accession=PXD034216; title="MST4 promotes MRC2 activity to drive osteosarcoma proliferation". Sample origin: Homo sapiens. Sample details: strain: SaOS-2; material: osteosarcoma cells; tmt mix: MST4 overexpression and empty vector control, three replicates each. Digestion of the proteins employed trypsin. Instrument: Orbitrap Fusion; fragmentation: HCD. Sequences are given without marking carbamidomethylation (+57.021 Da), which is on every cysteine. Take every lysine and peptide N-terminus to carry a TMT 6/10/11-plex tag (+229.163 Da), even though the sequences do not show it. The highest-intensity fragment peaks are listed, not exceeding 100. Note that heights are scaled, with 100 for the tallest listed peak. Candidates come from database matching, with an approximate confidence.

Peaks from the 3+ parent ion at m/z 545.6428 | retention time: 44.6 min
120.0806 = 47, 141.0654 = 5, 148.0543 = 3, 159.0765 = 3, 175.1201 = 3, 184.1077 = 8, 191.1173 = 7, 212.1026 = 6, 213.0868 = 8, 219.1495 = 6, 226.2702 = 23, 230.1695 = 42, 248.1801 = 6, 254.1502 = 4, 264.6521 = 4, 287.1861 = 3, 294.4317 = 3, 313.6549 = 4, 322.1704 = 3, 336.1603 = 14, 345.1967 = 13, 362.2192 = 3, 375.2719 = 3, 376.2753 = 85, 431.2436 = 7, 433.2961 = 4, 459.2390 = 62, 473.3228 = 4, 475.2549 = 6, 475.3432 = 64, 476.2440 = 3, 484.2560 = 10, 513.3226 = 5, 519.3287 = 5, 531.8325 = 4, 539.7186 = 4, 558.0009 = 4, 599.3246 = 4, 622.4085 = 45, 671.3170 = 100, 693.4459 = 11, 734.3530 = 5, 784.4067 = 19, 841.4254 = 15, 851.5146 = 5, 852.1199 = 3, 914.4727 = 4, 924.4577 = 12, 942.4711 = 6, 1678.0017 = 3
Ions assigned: y1 +K (376.2753); y2 +V (475.3432); y3 +F (622.4085); y4 +A (693.4459); y6 +GT (851.5146); b1 +D (345.1967); b2 +N (459.2390); b4 +PD (671.3170); b5 +L (784.4067); b6 +G (841.4254); b7 +T (942.4711); b7-H2O (924.4577); a2 (431.2436); a7 (914.4727); internal GT-H2O (141.0654); internal GT (159.0765); internal NP-CO (184.1077); internal NP (212.1026); internal PD (213.0868); imm F (120.0806); tag ion (230.1695)
Top hit: DNPDLGTAFVK, almost certain, 99%
Chemical formula: C68[13C]8H121N15[15N]2O22; Precursor error: -0.9 ppm; Matched intensity: 79%; Bond coverage: 9 of 10; From protein: Arf-GAP with SH3 domain, ANK repeat and PH domain-containing protein 1 (ASAP1, Q9ULH1); Protein's organism: Homo sapiens; Neutral mass: 1633.907 Da; Order not fixed by the main ion series: P3-D4